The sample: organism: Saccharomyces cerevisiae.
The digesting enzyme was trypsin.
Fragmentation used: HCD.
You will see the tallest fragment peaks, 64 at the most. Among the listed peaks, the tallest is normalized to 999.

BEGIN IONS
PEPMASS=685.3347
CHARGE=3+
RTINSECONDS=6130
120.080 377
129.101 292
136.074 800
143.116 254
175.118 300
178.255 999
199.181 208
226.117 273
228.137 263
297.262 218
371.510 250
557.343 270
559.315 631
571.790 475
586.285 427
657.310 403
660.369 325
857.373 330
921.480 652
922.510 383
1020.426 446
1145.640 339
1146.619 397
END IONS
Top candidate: SDKYSEFYINFTSSLPR (good, 90%)
Calculated monoisotopic mass: 2052.9793 Da; Mass error: +1.5 ppm; Bond coverage: 6 of 16
Fragment assignments: F immonium at 120.080, Y immonium at 136.074, y1 at 175.118, y4-NH3++ at 228.137, y5 at 559.315, y6 at 660.369, b7 at 857.373, y8 at 921.480, b8 at 1020.426